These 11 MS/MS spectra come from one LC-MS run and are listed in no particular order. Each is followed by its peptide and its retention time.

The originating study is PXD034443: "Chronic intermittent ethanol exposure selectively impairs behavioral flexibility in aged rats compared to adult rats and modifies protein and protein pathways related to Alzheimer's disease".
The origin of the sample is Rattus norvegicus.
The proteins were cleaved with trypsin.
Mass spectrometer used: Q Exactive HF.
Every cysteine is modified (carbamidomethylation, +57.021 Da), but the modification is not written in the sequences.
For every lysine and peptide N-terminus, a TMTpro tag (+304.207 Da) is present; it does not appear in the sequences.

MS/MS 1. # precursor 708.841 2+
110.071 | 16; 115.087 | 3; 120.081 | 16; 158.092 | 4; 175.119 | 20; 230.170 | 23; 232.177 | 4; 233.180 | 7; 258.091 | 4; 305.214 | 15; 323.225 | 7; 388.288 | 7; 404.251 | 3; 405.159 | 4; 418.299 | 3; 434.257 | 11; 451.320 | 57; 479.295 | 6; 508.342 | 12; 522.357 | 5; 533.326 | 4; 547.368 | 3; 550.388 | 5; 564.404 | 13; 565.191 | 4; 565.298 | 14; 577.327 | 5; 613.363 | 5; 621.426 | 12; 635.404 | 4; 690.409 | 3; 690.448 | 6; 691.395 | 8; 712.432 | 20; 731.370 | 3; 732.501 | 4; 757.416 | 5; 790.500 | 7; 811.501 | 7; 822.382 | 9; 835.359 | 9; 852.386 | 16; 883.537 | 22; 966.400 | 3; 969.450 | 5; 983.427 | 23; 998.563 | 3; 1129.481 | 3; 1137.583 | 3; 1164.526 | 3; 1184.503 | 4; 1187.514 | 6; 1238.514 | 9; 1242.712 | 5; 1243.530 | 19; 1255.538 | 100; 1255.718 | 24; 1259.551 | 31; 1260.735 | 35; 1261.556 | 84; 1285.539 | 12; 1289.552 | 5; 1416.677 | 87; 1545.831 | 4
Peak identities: immonium F (120.08), y1-NH3+ (158.09), y1+ (175.12), tag ion (305.21), b1+ (434.26), b2+ (565.30), b4+ (822.38), y6-NH3+ (835.36), y6+ (852.39), y7-NH3+ (966.40), b5+ (969.45), y7+ (983.43), b6+ (1129.48), p+ (1416.68)
Candidate: EMPCFCLR
Conf.: very high
RT (min): 77.7

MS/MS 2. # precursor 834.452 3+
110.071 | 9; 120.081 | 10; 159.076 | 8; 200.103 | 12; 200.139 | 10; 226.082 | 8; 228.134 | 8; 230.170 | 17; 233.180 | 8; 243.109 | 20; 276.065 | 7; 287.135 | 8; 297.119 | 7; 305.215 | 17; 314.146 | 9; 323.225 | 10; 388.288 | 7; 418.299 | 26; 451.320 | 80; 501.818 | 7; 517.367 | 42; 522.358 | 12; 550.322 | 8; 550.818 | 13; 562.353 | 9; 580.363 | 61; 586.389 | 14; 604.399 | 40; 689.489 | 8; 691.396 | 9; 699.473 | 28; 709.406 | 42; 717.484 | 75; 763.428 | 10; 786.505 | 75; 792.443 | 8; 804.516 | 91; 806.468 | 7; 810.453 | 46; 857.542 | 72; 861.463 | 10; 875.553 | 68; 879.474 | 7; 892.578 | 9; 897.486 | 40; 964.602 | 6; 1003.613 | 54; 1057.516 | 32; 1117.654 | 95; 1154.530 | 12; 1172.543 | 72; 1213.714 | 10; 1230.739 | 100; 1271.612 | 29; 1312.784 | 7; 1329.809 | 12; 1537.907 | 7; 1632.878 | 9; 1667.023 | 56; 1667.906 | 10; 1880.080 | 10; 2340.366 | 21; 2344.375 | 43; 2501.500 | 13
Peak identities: internal SA (159.08), internal AQ (200.10), internal NL-CO (200.14), internal NL (228.13), internal QN (243.11), internal DC (276.07), internal SAQ (287.14), tag ion (305.22), internal AQN (314.15), b1+ (418.30), y1+ (451.32), b2+ (517.37), y2-H2O+ (562.35), y2+ (580.36), b3-H2O+ (586.39), b3+ (604.40), a4+ (689.49), y3-H2O+ (691.40), b4-H2O+ (699.47), y3+ (709.41), b4+ (717.48), b5-H2O+ (786.51), y4-H2O+ (792.44), b5+ (804.52), y4+ (810.45), b6-H2O+ (857.54), b6+ (875.55), y5-H2O+ (879.47), y5+ (897.49), b7+ (1003.61), y6+ (1057.52), b8+ (1117.65), y7-H2O+ (1154.53), y7+ (1172.54), b9-NH3+ (1213.71), b9+ (1230.74), y8+ (1271.61), b10-NH3+ (1312.78), b10+ (1329.81)
Candidate: LVSLSAQNLVDCSTEEK
Conf.: very high
RT (min): 91.6

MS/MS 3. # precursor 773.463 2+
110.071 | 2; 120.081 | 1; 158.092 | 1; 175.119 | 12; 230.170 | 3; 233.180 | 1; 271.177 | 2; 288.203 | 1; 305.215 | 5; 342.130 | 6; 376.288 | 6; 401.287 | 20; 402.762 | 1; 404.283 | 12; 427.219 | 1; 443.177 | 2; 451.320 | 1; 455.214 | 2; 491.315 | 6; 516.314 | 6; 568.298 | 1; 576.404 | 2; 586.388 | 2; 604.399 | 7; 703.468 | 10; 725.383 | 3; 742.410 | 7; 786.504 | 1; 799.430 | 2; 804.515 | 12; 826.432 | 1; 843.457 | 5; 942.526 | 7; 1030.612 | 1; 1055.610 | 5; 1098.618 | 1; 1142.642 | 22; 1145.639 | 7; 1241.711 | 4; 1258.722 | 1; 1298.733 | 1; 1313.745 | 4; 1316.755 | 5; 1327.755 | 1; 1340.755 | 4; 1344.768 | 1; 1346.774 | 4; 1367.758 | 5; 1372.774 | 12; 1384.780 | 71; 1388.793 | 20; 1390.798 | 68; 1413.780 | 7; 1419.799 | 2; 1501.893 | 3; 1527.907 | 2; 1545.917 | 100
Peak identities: y1-NH3+ (158.09), y1+ (175.12), y2-NH3+ (271.18), y2+ (288.20), tag ion (305.22), internal PED (342.13), a1+ (376.29), y3+ (401.29), b1+ (404.28), internal VTPE (427.22), internal TPED (443.18), internal PEDI (455.21), b2+ (491.32), y4+ (516.31), internal PEDIL (568.30), a3+ (576.40), b3-H2O+ (586.39), b3+ (604.40), b4+ (703.47), y6-NH3+ (725.38), y6+ (742.41), b5-H2O+ (786.50), b5+ (804.52), y7-NH3+ (826.43), y7+ (843.46), y8+ (942.53), b7+ (1030.61), y9+ (1055.61), y10+ (1142.64), b8+ (1145.64), b9+ (1258.72), p+ (1545.92)
Candidate: VSIVTPEDILR
Conf.: very high
RT (min): 94.8

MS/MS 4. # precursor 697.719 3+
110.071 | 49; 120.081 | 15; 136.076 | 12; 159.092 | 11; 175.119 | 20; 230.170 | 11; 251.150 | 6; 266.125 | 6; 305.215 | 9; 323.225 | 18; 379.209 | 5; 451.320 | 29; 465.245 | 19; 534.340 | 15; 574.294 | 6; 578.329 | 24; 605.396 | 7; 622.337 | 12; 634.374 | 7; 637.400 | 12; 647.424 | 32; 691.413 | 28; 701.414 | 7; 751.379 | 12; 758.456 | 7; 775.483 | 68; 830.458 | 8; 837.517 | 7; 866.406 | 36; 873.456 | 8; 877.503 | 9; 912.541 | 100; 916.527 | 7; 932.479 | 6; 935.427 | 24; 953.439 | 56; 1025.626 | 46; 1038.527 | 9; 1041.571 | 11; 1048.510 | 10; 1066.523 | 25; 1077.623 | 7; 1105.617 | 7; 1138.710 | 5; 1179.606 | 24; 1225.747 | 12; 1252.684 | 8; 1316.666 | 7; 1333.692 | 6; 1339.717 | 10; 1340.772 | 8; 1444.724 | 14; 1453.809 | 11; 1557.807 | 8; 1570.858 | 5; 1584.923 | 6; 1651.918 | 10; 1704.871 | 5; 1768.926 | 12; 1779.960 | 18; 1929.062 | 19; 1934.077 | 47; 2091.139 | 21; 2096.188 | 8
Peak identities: immonium H (110.07), immonium F (120.08), y1+ (175.12), internal LH (251.15), internal HQ (266.13), tag ion (305.22), internal LHQ (379.21), y4+ (534.34), b3+ (622.34), y5+ (647.42), b4+ (751.38), y6-NH3+ (758.46), y6+ (775.48), b5+ (866.41), y7+ (912.54), b6-H2O+ (935.43), b6+ (953.44), y8+ (1025.63), a7+ (1038.53), b7-H2O+ (1048.51), b7+ (1066.52), y9+ (1138.71), b8+ (1179.61), y10+ (1225.75), b9+ (1316.67), y11+ (1340.77), b10+ (1444.72), b11+ (1557.81), y13+ (1570.86), b12+ (1704.87), p+ (2091.14)
Candidate: SETEDSILHQLFIVR
Conf.: very high
RT (min): 95.4

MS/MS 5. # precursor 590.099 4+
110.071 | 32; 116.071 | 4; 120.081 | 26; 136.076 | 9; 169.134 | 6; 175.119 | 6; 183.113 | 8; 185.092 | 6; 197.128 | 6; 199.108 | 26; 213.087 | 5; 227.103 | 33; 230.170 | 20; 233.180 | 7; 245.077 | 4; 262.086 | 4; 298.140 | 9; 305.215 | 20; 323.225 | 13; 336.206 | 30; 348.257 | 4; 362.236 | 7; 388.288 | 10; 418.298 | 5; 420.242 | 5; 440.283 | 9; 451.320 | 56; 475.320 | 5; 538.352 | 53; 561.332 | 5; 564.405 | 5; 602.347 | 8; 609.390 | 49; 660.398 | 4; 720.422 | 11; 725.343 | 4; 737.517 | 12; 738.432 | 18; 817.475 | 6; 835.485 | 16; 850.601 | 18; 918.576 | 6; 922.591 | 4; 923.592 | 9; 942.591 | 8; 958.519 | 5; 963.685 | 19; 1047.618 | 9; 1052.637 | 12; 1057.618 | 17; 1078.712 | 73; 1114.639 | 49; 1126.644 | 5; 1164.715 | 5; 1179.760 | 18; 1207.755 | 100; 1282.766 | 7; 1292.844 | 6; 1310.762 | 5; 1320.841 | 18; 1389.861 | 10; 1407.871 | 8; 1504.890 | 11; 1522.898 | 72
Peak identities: internal DP-CO (185.09), internal PE-CO (199.11), internal DP (213.09), internal PE (227.10), internal DE (245.08), internal PEA (298.14), tag ion (305.22), y1+ (451.32), y2+ (538.35), y3+ (609.39), y4-H2O+ (720.42), b1+ (737.52), y4+ (738.43), y5-H2O+ (817.48), y5+ (835.49), b2+ (850.60), b3+ (963.69), b4+ (1078.71), a5+ (1179.76), b5+ (1207.76), a6+ (1292.84), b6+ (1320.84), b7-H2O+ (1389.86), b7+ (1407.87), b8-H2O+ (1504.89), b8+ (1522.90)
Candidate: KLLDELSDPEASK
Conf.: very high
RT (min): 81.1

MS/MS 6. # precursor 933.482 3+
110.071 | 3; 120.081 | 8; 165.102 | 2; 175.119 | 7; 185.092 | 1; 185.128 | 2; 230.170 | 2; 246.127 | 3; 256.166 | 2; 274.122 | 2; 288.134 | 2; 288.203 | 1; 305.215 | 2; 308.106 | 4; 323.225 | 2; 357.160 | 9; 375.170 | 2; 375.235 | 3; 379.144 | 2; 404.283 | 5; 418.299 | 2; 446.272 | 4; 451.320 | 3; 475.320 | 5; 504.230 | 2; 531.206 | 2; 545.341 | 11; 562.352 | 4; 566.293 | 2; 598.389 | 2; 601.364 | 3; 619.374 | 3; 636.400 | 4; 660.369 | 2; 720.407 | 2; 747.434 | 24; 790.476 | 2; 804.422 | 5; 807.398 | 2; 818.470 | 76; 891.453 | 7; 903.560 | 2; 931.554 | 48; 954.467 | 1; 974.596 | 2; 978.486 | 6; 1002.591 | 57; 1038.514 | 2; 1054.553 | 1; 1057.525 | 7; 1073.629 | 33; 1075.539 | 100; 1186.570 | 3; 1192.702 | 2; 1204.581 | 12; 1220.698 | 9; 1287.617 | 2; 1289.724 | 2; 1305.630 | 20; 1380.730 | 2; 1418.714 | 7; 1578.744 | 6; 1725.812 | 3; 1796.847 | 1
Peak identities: immonium F (120.08), y1+ (175.12), internal PS (185.09), internal AL (185.13), internal CL-CO (246.13), internal ALA (256.17), internal CL (274.12), y2+ (288.20), tag ion (305.22), internal FC (308.11), internal CLT-H2O (357.16), internal CLT (375.17), y3+ (375.24), internal AFC (379.14), b1+ (404.28), y4+ (446.27), b2+ (475.32), internal PSSGSD (531.21), y5+ (545.34), b3+ (562.35), b4-H2O+ (601.36), b4+ (619.37), y6+ (660.37), b5+ (747.43), a6+ (790.48), y8+ (804.42), b6+ (818.47), y9+ (891.45), a7+ (903.56), b7+ (931.55), a8+ (974.60), y10+ (978.49), b8+ (1002.59), y11-H2O+ (1057.53), b9+ (1073.63), y11+ (1075.54), y12-H2O+ (1186.57), a10+ (1192.70), y12+ (1204.58), b10+ (1220.70), y13-H2O+ (1287.62), y13+ (1305.63), b11+ (1380.73), y14+ (1418.71), y15+ (1578.74), y16+ (1725.81), y17+ (1796.85)
Candidate: VASGQALAAFCLTEPSSGSDVASIR
Conf.: very high
RT (min): 95.7

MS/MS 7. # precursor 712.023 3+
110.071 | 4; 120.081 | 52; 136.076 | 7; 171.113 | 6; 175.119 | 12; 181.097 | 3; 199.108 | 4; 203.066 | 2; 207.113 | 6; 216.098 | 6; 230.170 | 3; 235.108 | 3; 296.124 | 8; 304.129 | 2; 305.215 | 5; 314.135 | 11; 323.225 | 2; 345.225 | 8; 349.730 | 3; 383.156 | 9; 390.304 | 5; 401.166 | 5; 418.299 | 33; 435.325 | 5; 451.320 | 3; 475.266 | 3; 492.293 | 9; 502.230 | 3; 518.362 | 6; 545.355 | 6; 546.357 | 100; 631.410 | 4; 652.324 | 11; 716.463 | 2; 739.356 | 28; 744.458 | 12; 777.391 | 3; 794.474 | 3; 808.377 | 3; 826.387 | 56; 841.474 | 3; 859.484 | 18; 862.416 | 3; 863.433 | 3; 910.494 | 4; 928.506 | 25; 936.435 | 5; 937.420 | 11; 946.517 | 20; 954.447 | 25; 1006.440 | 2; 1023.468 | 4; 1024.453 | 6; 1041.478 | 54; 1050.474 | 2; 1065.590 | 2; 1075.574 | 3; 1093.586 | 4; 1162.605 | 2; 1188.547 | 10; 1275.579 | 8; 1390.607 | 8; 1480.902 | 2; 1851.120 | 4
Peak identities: immonium F (120.08), internal GL (171.11), y1+ (175.12), internal PT-H2O (181.10), internal PT (199.11), internal DS (203.07), internal SF-CO (207.11), internal SQ (216.10), internal SF (235.11), internal PTD-H2O (296.12), tag ion (305.22), internal PTD (314.14), y3+ (345.23), a1+ (390.30), internal PTDS (401.17), b1+ (418.30), y4-NH3+ (475.27), y4+ (492.29), a2+ (518.36), b2+ (546.36), y5+ (652.32), a4+ (716.46), y6+ (739.36), b4+ (744.46), y7-H2O+ (808.38), y7+ (826.39), b5-H2O+ (841.47), b5+ (859.48), b6-H2O+ (928.51), y8-H2O+ (936.44), y8-NH3+ (937.42), b6+ (946.52), y8+ (954.45), y9-H2O+ (1023.47), y9-NH3+ (1024.45), y9+ (1041.48), a7+ (1065.59), b7-H2O+ (1075.57), b7+ (1093.59), b8-H2O+ (1162.61), y10+ (1188.55), y11+ (1275.58), y12+ (1390.61)
Candidate: LQPTDSFSQSSCFGLR
Conf.: very high
RT (min): 83.7

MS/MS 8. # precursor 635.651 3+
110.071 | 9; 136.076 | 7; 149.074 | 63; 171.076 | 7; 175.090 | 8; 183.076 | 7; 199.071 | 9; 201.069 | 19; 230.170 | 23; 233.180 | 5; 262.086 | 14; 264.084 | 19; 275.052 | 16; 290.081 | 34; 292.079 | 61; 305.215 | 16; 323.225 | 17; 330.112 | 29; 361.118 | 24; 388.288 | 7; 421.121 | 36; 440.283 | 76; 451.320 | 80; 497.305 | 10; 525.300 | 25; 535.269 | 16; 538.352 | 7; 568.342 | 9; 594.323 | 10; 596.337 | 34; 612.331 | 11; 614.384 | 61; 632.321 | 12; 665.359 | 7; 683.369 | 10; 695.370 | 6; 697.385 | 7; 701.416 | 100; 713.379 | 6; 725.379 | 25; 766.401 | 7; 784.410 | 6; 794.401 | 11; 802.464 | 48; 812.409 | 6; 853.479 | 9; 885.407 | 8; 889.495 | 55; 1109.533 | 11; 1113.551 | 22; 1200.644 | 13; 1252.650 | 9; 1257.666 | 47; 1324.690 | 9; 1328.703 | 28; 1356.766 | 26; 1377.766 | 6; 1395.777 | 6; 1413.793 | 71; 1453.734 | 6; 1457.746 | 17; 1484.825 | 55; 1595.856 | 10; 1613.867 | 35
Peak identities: immonium Y (136.08), tag ion (305.22), internal CEA (361.12), y1+ (451.32), y2+ (614.38), y3+ (701.42), y4+ (802.46), y5+ (889.50)
Candidate: MCEAGYSTSYK
Conf.: very high
RT (min): 44.7

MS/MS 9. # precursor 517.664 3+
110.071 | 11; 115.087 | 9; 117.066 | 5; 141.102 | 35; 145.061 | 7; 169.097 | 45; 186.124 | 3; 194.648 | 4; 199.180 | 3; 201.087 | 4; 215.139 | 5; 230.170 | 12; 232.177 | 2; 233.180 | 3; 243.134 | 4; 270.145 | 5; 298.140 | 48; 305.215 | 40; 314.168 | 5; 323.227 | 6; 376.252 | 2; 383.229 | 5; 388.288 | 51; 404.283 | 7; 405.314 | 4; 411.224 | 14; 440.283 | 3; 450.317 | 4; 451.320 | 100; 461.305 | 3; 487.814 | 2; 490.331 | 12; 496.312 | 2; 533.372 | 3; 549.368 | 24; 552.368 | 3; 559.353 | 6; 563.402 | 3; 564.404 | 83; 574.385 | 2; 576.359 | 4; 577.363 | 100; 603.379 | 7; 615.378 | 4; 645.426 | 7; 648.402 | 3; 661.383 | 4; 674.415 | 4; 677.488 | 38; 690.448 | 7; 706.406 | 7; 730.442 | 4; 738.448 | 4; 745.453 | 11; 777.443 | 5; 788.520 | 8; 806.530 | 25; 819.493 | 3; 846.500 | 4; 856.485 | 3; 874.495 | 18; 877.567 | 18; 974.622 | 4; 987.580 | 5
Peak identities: tag ion (305.22), y1+ (451.32), y2+ (564.40), y3+ (677.49), b4+ (745.45), y4-H2O+ (788.52), y4+ (806.53), a5+ (846.50), b5-H2O+ (856.49), b5+ (874.50), b6+ (987.58)
Candidate: QIAQEIIK
Conf.: high
Runners-up: QIQAEIIK - very low
Two adjacent residues could be the other way round.
RT (min): 51.1

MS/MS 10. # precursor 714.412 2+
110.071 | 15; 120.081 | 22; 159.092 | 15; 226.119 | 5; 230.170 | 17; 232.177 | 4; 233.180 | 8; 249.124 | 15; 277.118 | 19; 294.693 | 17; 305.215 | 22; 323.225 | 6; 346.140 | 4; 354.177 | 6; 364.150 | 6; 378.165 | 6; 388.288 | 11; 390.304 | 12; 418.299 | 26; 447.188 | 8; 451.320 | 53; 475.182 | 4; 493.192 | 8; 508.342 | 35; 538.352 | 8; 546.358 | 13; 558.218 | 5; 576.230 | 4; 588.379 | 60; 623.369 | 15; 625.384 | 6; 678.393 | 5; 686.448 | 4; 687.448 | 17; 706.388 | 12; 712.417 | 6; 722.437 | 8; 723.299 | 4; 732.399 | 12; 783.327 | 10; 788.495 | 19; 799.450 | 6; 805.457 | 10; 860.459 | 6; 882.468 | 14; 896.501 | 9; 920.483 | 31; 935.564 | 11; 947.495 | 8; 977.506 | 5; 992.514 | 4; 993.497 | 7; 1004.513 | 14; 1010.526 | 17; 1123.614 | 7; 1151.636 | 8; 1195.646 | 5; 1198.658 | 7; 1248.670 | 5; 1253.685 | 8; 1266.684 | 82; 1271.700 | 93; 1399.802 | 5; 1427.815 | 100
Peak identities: tag ion (305.22), a1+ (390.30), b1+ (418.30), y1+ (451.32), y2+ (508.34), b2+ (546.36), y3+ (623.37), a3+ (678.39), b3+ (706.39), y4+ (722.44), b4+ (805.46), y5+ (882.47), b5+ (920.48), b6+ (977.51), y6-H2O+ (992.51), y6-NH3+ (993.50), y6+ (1010.53), p+ (1427.82)
Candidate: IQCVDGK
Conf.: very high
RT (min): 54.0

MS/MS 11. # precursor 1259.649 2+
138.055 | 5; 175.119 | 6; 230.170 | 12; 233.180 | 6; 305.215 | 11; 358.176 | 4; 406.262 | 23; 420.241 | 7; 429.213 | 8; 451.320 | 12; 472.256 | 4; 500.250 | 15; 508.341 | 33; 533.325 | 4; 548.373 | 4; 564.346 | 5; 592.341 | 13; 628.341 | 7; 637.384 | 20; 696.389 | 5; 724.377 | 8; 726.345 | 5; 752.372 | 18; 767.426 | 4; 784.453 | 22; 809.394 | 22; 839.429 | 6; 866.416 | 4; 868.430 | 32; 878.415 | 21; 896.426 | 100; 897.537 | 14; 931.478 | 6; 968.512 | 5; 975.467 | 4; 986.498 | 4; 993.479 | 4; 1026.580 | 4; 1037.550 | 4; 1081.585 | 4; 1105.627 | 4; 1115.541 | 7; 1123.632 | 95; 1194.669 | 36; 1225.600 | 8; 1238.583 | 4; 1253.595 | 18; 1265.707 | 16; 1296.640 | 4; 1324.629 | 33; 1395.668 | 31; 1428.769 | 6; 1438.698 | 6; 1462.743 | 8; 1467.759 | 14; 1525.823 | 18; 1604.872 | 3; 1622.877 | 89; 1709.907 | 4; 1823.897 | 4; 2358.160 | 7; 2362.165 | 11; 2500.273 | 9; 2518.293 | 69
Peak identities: tag ion (305.22), internal PPY (358.18), b1+ (406.26), internal PPYA (429.21), y1+ (451.32), internal PPYAA (500.25), y2+ (508.34), a2+ (564.35), b2+ (592.34), y3+ (637.38), a3+ (724.38), b3+ (752.37), y4-NH3+ (767.43), y4+ (784.45), b4+ (809.39), a5+ (868.43), b5-H2O+ (878.42), b5+ (896.43), y5+ (897.54), b6-H2O+ (975.47), b6+ (993.48), y6+ (1026.58), y7-H2O+ (1105.63), y7+ (1123.63), y8+ (1194.67), a8+ (1225.60), b8+ (1253.60), y9+ (1265.71), a9+ (1296.64), b9+ (1324.63), b10+ (1395.67), y10+ (1428.77), y11+ (1525.82), y12-H2O+ (1604.87), y12+ (1622.88), y13+ (1709.91), p+ (2518.29)
Candidate: TWCGSPPYAAPELFEGK
Conf.: very high
RT (min): 95.3